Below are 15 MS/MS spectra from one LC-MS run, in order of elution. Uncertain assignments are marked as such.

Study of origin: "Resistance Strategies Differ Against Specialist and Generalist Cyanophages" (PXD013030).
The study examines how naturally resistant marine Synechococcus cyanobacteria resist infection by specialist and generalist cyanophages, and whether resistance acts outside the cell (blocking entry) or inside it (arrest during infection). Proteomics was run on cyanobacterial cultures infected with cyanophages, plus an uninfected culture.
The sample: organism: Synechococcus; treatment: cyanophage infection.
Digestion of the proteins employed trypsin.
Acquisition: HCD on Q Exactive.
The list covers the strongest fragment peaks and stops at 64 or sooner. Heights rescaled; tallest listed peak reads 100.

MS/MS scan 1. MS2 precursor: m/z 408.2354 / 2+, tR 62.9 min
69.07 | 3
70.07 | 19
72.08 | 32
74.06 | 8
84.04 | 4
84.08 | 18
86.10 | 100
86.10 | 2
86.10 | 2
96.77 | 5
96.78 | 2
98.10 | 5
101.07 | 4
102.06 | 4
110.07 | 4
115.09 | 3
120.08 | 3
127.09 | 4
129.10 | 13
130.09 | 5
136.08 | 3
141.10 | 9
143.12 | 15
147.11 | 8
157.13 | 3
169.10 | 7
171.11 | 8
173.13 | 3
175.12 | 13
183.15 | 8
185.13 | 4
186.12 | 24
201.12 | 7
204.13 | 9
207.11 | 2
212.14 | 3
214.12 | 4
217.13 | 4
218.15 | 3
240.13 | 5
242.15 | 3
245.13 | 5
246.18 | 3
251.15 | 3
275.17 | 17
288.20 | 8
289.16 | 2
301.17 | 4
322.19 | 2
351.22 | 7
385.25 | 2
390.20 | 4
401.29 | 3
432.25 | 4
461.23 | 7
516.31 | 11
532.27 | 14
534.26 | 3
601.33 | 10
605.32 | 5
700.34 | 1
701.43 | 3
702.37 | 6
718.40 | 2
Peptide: LGIAAD(+57.02)AK 70%
Identified fragments: 147.11 -> y1; 218.15 -> y2; 390.20 -> y3; 461.23 -> y4; 532.27 -> y5; 702.37 -> y7; 171.11 -> b2; 129.10 -> y1-H2O; 130.09 -> y1-NH3; 201.12 -> y2-NH3; 143.12 -> a2; 242.15 -> int GIA; 84.08 -> K-NH3 immonium; 86.10 -> L/I immonium

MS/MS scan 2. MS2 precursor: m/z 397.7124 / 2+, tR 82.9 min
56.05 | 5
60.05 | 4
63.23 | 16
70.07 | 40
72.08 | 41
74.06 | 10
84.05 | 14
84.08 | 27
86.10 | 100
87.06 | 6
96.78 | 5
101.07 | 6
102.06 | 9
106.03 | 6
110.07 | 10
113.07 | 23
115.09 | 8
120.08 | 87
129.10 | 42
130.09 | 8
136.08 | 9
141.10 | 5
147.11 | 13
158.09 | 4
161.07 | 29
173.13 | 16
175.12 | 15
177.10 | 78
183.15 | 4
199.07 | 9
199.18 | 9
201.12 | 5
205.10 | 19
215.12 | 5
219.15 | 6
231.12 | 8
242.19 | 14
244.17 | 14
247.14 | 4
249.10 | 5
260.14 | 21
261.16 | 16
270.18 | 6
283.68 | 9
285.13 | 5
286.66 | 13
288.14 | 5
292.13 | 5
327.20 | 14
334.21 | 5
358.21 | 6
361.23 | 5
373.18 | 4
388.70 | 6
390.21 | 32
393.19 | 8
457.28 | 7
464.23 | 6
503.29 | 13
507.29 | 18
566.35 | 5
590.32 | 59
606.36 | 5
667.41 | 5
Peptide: GFSITNR 90%
Theoretical neutral mass: 793.4083 Da; Precursor error: +2.5 ppm; Peptide ends: one end was not made by the enzyme
Identified fragments: 175.12 -> y1; 390.21 -> y3; 503.29 -> y4; 590.32 -> y5; 205.10 -> b2; 292.13 -> b3; 158.09 -> y1-NH3; 373.18 -> y3-NH3; 286.66 -> y5-H2O²⁺; 177.10 -> a2; 388.70 -> prec-H2O²⁺; 173.13 -> int SI-CO; 201.12 -> int SI; 60.05 -> S immonium; 74.06 -> T immonium; 86.10 -> L/I immonium; 87.06 -> N immonium; 120.08 -> F immonium

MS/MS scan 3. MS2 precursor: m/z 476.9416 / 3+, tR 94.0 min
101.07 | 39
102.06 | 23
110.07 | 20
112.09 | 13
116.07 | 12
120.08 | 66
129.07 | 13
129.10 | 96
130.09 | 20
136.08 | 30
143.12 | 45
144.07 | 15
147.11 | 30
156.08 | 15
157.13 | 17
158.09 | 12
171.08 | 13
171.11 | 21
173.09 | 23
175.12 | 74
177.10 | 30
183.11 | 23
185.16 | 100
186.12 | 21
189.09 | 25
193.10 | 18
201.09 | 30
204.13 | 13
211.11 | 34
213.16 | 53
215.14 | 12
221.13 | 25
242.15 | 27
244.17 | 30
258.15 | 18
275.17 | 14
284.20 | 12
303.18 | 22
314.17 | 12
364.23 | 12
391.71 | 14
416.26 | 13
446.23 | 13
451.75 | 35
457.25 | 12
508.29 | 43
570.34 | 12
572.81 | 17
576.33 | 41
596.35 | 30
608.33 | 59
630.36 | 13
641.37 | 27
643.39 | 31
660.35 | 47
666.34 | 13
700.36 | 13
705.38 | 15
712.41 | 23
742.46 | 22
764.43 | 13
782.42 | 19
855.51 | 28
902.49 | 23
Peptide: VLAEIGGKPM(+15.99)IQR selected as M+1 95%
Theoretical neutral mass: 1426.7966 Da
Identified fragments: 175.12 -> y1; 303.18 -> y2; 416.26 -> y3; 660.35 -> y5; 902.49 -> y8; 451.75 -> y8²⁺; 508.29 -> y9²⁺; 572.81 -> y10²⁺; 608.33 -> y11²⁺; 213.16 -> b2; 284.20 -> b3; 158.09 -> y1-NH3; 596.35 -> y5-CH4SO; 576.33 -> y11-CH4SO²⁺; 185.16 -> a2; 314.17 -> int LAE; 101.07 -> Q immonium; 102.06 -> E immonium; 112.09 -> R-NH3 immonium

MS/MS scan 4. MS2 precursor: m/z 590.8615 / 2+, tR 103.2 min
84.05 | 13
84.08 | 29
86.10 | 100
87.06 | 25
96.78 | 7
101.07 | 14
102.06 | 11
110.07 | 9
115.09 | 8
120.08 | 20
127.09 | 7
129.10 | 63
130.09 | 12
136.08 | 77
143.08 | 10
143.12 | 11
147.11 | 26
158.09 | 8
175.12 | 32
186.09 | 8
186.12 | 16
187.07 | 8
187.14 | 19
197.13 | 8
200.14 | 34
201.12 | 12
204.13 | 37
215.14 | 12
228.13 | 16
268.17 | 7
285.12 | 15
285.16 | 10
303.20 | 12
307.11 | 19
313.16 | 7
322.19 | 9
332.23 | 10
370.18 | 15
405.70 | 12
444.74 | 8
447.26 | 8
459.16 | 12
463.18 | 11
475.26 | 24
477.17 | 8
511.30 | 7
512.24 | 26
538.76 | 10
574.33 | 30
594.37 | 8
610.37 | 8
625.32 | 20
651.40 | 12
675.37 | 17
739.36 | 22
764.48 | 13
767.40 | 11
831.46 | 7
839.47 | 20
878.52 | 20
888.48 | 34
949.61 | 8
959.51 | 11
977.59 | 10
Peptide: (+57.02)-RPAVLGINVGK 55%
Identified fragments: 147.11 -> y1; 204.13 -> y2; 303.20 -> y3; 594.37 -> b5; 651.40 -> b6; 764.48 -> b7; 878.52 -> b8; 977.59 -> b9; 129.10 -> y1-H2O; 130.09 -> y1-NH3; 186.12 -> y2-H2O; 268.17 -> int PAV; 285.16 -> int GIN; 84.08 -> K-NH3 immonium; 86.10 -> L/I immonium; 87.06 -> N immonium

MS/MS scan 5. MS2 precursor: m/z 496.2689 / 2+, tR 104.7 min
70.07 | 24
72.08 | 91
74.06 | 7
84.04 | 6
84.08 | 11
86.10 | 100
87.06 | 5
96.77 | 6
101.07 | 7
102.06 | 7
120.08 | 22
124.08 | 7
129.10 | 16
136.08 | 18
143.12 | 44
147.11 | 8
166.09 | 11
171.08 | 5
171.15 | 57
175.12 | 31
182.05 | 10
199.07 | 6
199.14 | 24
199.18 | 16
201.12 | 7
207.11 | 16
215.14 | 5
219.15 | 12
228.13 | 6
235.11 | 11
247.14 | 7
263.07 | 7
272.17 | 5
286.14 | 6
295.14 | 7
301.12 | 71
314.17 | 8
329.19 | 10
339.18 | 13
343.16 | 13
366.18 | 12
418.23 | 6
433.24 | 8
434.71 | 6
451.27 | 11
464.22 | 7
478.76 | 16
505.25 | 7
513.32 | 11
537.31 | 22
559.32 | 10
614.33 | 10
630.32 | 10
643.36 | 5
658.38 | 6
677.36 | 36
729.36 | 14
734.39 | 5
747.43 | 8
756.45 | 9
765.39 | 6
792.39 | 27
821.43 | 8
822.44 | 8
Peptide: VVDPFGTGAK selected as M+1 50%
Identified fragments: 147.11 -> y1; 433.24 -> y5; 677.36 -> y7; 339.18 -> y7²⁺; 792.39 -> y8; 199.14 -> b2; 314.17 -> b3; 129.10 -> y1-H2O; 201.12 -> y2-NH3; 171.15 -> a2; 70.07 -> P immonium; 72.08 -> V immonium; 74.06 -> T immonium; 84.08 -> K-NH3 immonium; 120.08 -> F immonium

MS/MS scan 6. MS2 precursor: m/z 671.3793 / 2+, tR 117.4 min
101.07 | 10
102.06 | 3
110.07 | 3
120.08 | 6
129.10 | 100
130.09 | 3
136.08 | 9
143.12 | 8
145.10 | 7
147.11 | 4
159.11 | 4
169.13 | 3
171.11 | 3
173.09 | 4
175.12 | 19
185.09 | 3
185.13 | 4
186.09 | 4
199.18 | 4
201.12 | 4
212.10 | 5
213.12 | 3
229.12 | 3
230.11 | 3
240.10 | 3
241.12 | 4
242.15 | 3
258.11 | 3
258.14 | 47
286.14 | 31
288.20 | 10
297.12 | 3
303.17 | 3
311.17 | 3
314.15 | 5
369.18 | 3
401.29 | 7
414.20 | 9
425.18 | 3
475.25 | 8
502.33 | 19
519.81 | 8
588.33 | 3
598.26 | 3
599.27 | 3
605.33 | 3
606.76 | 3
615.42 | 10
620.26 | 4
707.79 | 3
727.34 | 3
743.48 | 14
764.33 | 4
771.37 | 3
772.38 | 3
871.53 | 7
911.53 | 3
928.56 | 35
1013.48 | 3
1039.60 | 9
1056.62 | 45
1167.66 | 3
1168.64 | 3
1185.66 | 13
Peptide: (+57.02)-VEQGQQITLLR 85%
Theoretical neutral mass: 1340.7412 Da; Precursor error: +2.1 ppm
Identified fragments: 175.12 -> y1; 288.20 -> y2; 401.29 -> y3; 502.33 -> y4; 615.42 -> y5; 743.48 -> y6; 871.53 -> y7; 928.56 -> y8; 1056.62 -> y9; 1185.66 -> y10; 286.14 -> b2; 414.20 -> b3; 599.27 -> b5; 727.34 -> b6; 911.53 -> y8-NH3; 1039.60 -> y9-NH3; 519.81 -> y9-H2O²⁺; 129.10 -> a1; 258.14 -> a2; 186.09 -> int QG; 230.11 -> int EQ-CO; 240.10 -> int EQ-H2O; 242.15 -> int QI; 258.11 -> int EQ; 314.15 -> int QGQ; 101.07 -> Q immonium; 102.06 -> E immonium

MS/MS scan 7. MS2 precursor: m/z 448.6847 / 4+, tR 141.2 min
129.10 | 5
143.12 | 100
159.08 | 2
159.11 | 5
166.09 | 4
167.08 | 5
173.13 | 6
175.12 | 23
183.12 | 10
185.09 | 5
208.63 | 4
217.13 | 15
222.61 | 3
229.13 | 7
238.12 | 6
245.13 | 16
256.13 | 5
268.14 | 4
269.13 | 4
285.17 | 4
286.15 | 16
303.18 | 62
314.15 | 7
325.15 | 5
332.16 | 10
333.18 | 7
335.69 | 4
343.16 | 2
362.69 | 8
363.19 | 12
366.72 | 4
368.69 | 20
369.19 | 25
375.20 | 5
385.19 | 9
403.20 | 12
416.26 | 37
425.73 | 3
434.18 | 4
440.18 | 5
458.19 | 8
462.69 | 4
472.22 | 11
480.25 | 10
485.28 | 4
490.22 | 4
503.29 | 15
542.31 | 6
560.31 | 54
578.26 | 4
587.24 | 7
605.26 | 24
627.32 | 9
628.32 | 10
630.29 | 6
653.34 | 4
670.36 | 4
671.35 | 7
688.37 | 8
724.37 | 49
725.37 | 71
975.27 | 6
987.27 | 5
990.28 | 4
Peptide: FPSASDMESVQGSIQR plus an iron(III) ion in place of three protons (+52.911 Da), site not determined 90%
Identified fragments: 175.12 -> y1; 303.18 -> y2; 416.26 -> y3; 208.63 -> y3²⁺; 503.29 -> y4; 560.31 -> y5; 688.37 -> y6; 245.13 -> b2; 332.16 -> b3; 403.20 -> b4; 285.17 -> y2-H2O; 286.15 -> y2-NH3; 485.28 -> y4-H2O; 542.31 -> y5-H2O; 670.36 -> y6-H2O; 671.35 -> y6-NH3; 335.69 -> y6-H2O²⁺; 314.15 -> b3-H2O; 385.19 -> b4-H2O; 472.22 -> b5-H2O; 987.27 -> b9-H2O; 217.13 -> a2; 375.20 -> a4; 159.08 -> int SA; 167.08 -> int PS-H2O; 185.09 -> int PS; 238.12 -> int PSA-H2O; 256.13 -> int PSA; 343.16 -> int PSAS

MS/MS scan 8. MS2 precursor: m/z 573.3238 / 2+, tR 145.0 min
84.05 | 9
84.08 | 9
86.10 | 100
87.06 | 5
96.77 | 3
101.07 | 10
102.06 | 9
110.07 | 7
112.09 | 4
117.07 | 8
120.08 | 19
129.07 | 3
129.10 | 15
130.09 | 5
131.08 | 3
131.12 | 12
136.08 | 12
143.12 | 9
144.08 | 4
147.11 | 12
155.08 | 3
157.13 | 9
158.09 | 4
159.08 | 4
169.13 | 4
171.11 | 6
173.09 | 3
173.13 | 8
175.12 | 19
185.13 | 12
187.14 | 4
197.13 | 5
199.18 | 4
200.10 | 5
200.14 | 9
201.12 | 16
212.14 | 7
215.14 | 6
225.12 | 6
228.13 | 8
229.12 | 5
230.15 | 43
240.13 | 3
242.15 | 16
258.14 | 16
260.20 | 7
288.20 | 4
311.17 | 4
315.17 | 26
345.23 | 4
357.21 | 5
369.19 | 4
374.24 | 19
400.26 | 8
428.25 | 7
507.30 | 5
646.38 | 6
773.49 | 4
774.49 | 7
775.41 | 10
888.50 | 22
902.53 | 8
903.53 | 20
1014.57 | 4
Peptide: Q(+0.98)KLEAMLRR 85%
Theoretical neutral mass: 1144.6387 Da; Precursor error: -4.9 ppm
Identified fragments: 175.12 -> y1; 646.38 -> y5; 775.41 -> y6; 888.50 -> y7; 258.14 -> b2; 158.09 -> y1-NH3; 240.13 -> b2-H2O; 102.06 -> a1; 230.15 -> a2; 84.05 -> E-H2O immonium; 84.08 -> K-NH3 immonium; 86.10 -> L/I immonium; 112.09 -> R-NH3 immonium

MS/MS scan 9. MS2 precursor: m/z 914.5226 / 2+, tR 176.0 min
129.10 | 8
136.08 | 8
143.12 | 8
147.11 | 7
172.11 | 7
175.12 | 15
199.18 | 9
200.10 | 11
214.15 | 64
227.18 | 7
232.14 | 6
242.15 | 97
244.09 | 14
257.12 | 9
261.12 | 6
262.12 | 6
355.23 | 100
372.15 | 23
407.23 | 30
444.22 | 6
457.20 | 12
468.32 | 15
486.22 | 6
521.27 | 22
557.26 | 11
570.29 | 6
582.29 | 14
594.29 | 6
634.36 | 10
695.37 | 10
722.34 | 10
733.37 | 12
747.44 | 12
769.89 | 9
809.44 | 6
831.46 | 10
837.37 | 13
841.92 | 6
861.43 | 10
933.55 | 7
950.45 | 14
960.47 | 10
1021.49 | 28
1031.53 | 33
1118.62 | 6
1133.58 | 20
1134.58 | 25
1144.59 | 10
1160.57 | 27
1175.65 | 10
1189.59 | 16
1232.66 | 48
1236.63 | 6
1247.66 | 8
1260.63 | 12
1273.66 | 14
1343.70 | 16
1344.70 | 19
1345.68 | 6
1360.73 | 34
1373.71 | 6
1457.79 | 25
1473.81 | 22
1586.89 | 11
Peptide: (+57.02)-ALLIQGGGQSVLLNPYK 70%
Identified fragments: 147.11 -> y1; 407.23 -> y3; 521.27 -> y4; 634.36 -> y5; 747.44 -> y6; 1118.62 -> y10; 1175.65 -> y11; 1232.66 -> y12; 1360.73 -> y13; 1473.81 -> y14; 1586.89 -> y15; 242.15 -> b2; 355.23 -> b3; 468.32 -> b4; 129.10 -> y1-H2O; 1343.70 -> y13-NH3; 214.15 -> a2; 199.18 -> int LL-CO; 227.18 -> int LL; 261.12 -> int PY; 136.08 -> Y immonium; 1344.70 -> y13-NH3 iso1

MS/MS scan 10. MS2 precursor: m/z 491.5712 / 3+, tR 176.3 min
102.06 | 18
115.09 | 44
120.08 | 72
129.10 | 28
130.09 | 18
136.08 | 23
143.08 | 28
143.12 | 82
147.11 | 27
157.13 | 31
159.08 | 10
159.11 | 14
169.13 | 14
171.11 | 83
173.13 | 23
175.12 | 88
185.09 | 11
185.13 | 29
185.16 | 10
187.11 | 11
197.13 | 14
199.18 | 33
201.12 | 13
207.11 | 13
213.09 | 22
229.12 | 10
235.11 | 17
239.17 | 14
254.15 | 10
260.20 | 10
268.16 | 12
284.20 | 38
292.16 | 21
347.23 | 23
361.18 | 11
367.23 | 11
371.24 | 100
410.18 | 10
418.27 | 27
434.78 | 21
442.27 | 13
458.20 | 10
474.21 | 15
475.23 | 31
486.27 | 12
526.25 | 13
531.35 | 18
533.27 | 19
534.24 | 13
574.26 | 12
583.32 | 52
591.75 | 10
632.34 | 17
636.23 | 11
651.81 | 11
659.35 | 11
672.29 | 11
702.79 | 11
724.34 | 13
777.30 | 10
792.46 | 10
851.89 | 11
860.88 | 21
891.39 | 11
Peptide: VALLPDDLPDPVR with an iron(III) ion in place of three protons (+52.911 Da); the site is not settled 90%
Identified fragments: 175.12 -> y1; 371.24 -> y3; 486.27 -> y4; 583.32 -> y5; 292.16 -> y5²⁺; 171.11 -> b2; 284.20 -> b3; 777.30 -> b7; 143.12 -> a2

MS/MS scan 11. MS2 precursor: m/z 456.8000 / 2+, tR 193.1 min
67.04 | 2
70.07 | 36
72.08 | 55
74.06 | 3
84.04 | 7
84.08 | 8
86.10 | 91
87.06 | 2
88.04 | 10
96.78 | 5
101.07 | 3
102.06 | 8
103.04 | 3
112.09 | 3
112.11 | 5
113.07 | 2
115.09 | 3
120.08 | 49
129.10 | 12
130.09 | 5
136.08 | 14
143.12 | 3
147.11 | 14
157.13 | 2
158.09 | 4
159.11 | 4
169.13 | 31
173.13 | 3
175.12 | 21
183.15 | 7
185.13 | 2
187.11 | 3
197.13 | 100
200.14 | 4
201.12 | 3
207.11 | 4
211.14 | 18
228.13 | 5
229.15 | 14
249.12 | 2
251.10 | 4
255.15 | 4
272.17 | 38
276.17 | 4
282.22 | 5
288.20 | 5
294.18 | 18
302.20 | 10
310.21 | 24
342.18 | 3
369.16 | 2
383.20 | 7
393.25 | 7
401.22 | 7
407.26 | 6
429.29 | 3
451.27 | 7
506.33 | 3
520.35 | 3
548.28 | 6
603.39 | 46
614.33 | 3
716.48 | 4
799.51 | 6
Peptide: (+26.02)-LGIPLVFK 70%
Identified fragments: 147.11 -> y1; 294.18 -> y2; 393.25 -> y3; 506.33 -> y4; 603.39 -> y5; 302.20 -> y5²⁺; 716.48 -> y6; 197.13 -> b2; 310.21 -> b3; 407.26 -> b4; 520.35 -> b5; 129.10 -> y1-H2O; 130.09 -> y1-NH3; 276.17 -> y2-H2O; 112.11 -> a1; 169.13 -> a2; 282.22 -> a3; 183.15 -> int IP-CO; 211.14 -> int IP; 70.07 -> P immonium; 72.08 -> V immonium; 84.08 -> K-NH3 immonium; 86.10 -> L/I immonium; 120.08 -> F immonium

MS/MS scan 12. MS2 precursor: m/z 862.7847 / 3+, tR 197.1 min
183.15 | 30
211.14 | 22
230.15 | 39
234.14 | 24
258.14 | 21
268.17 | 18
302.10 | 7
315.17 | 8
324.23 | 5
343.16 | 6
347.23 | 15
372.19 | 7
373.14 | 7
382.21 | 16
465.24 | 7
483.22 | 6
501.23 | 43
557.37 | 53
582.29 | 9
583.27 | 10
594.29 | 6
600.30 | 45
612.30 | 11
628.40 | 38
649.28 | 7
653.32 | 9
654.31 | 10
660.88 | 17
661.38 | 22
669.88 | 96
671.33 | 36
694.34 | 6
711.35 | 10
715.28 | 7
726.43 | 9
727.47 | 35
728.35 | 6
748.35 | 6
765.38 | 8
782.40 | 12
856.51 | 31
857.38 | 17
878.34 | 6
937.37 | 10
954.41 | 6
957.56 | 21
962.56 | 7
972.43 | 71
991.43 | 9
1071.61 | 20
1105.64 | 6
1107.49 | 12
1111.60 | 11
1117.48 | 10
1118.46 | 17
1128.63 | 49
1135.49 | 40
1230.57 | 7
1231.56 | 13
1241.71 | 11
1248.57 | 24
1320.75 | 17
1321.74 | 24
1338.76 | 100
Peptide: (+57.02)-SLGGEVAGEDYLPLGNTEVAPIISK 60%
Identified fragments: 234.14 -> y2; 347.23 -> y3; 557.37 -> y5; 628.40 -> y6; 727.47 -> y7; 856.51 -> y8; 957.56 -> y9; 1071.61 -> y10; 1128.63 -> y11; 1241.71 -> y12; 1338.76 -> y13; 669.88 -> y13²⁺; 726.43 -> y14²⁺; 258.14 -> b2; 315.17 -> b3; 372.19 -> b4; 501.23 -> b5; 600.30 -> b6; 671.33 -> b7; 728.35 -> b8; 972.43 -> b10; 1135.49 -> b11; 1248.57 -> b12; 1111.60 -> y11-NH3; 1320.75 -> y13-H2O; 1321.74 -> y13-NH3; 660.88 -> y13-H2O²⁺; 661.38 -> y13-NH3²⁺; 483.22 -> b5-H2O; 582.29 -> b6-H2O; 653.32 -> b7-H2O; 954.41 -> b10-H2O; 1117.48 -> b11-H2O; 1230.57 -> b12-H2O; 230.15 -> a2; 1107.49 -> a11; 183.15 -> int LP-CO; 211.14 -> int LP; 268.17 -> int PLG; 302.10 -> int GED; 324.23 -> int LPL; 343.16 -> int GGEV; 373.14 -> int AGED; 382.21 -> int PLGN; 612.30 -> int PLGNTE

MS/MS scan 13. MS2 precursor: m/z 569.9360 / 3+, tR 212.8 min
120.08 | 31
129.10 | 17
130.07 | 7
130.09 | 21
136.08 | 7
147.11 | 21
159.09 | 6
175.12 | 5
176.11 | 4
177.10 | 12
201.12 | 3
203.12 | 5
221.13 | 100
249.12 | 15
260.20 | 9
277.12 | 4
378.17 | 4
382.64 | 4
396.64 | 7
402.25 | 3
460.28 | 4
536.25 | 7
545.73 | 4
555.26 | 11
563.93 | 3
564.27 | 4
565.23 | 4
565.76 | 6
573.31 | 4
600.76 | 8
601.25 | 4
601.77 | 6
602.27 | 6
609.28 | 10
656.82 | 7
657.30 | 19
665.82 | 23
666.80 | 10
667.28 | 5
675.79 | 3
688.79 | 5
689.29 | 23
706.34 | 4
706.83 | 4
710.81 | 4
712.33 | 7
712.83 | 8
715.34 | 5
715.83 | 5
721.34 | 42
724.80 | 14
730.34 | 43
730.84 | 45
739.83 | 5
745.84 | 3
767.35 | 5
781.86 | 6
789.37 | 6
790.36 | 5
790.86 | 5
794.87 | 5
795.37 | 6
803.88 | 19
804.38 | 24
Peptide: TFELSPSWYVEALK with a calcium ion in place of two protons (+37.947 Da) (unlocalised) 90%
Identified fragments: 147.11 -> y1; 260.20 -> y2; 565.76 -> y9²⁺; 609.28 -> y10²⁺; 665.82 -> y11²⁺; 730.34 -> y12²⁺; 803.88 -> y13²⁺; 536.25 -> y13³⁺; 249.12 -> b2; 378.17 -> b3; 129.10 -> y1-H2O; 130.09 -> y1-NH3; 656.82 -> y11-H2O²⁺; 657.30 -> y11-NH3²⁺; 721.34 -> y12-H2O²⁺; 794.87 -> y13-H2O²⁺; 795.37 -> y13-NH3²⁺; 221.13 -> a2; 563.93 -> prec-H2O³⁺; 564.27 -> prec-NH3³⁺; 201.12 -> int LS; 277.12 -> int FE; 120.08 -> F immonium; 136.08 -> Y immonium; 159.09 -> W immonium; 730.84 -> y12²⁺ iso1; 804.38 -> y13²⁺ iso1

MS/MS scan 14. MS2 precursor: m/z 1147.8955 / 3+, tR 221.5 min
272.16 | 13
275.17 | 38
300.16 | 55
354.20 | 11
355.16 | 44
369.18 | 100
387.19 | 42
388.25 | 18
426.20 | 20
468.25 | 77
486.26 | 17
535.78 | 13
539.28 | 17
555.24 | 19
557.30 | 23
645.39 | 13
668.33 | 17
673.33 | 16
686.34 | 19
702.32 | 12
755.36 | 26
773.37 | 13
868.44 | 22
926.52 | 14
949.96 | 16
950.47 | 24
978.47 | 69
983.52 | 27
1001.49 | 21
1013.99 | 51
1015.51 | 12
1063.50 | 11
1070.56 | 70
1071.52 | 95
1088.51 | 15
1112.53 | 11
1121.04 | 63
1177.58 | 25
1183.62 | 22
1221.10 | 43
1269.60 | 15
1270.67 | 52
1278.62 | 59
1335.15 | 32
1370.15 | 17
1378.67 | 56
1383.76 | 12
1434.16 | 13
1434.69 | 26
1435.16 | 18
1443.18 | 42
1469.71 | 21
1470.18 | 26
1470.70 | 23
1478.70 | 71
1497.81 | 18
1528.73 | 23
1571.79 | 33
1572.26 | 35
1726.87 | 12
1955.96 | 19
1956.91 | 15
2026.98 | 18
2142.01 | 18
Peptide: DAISVAESLDSLVDAGGDNDNLSISGSHSNLIAK(+57.02) 35%; alternatively DAISVAESLDSLVDAGGDNDNLSISGSH(+57.02)SNLIAK 20%
The doubt is over which residue is modified.
Identified fragments (best match): 275.17 -> y2; 388.25 -> y3; 926.52 -> y8; 983.52 -> y9; 1070.56 -> y10; 535.78 -> y10²⁺; 1183.62 -> y11; 1270.67 -> y12; 1383.76 -> y13; 1497.81 -> y14; 1726.87 -> y16; 949.96 -> y18²⁺; 1955.96 -> y19; 978.47 -> y19²⁺; 2026.98 -> y20; 1013.99 -> y20²⁺; 2142.01 -> y21; 1071.52 -> y21²⁺; 1121.04 -> y22²⁺; 1177.58 -> y23²⁺; 1221.10 -> y24²⁺; 1278.62 -> y25²⁺; 1335.15 -> y26²⁺; 1378.67 -> y27²⁺; 1443.18 -> y28²⁺; 1478.70 -> y29²⁺; 300.16 -> b3; 387.19 -> b4; 486.26 -> b5; 557.30 -> b6; 686.34 -> b7; 773.37 -> b8; 1001.49 -> b10; 1088.51 -> b11; 1112.53 -> y22-NH3²⁺; 1269.60 -> y25-H2O²⁺; 1370.15 -> y27-NH3²⁺; 1434.16 -> y28-H2O²⁺; 1434.69 -> y28-NH3²⁺; 1469.71 -> y29-H2O²⁺; 1470.18 -> y29-NH3²⁺; 369.18 -> b4-H2O; 468.25 -> b5-H2O; 539.28 -> b6-H2O; 668.33 -> b7-H2O; 755.36 -> b8-H2O; 868.44 -> b9-H2O; 272.16 -> a3; 950.47 -> y18²⁺ iso1

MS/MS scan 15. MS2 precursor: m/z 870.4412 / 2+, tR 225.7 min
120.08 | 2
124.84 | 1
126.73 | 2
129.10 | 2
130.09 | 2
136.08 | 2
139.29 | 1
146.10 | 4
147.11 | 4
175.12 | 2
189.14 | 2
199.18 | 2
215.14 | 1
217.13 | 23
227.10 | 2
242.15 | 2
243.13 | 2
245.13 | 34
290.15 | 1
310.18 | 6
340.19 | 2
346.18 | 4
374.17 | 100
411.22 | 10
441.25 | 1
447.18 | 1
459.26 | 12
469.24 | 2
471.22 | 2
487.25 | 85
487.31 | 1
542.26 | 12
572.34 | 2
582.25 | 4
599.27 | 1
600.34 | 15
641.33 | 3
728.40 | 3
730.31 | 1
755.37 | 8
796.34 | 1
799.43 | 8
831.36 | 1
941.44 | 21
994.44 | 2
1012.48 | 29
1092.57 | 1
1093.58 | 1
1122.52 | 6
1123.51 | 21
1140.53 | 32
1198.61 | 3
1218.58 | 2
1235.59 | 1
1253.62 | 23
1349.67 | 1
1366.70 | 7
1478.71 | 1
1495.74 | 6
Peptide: (+26.02)-FAELIQAADNVMTYK 85%
Theoretical neutral mass: 1738.8600 Da; Precursor error: +4.5 ppm
Identified fragments: 147.11 -> y1; 310.18 -> y2; 411.22 -> y3; 542.26 -> y4; 641.33 -> y5; 755.37 -> y6; 941.44 -> y8; 1012.48 -> y9; 1140.53 -> y10; 1253.62 -> y11; 1366.70 -> y12; 1495.74 -> y13; 245.13 -> b2; 374.17 -> b3; 487.25 -> b4; 600.34 -> b5; 728.40 -> b6; 799.43 -> b7; 1198.61 -> b11; 129.10 -> y1-H2O; 130.09 -> y1-NH3; 1122.52 -> y10-H2O; 1123.51 -> y10-NH3; 1349.67 -> y12-NH3; 1478.71 -> y13-NH3; 469.24 -> b4-H2O; 146.10 -> a1; 217.13 -> a2; 346.18 -> a3; 459.26 -> a4; 572.34 -> a5; 215.14 -> int EL-CO; 242.15 -> int IQ; 243.13 -> int EL; 120.08 -> F immonium; 136.08 -> Y immonium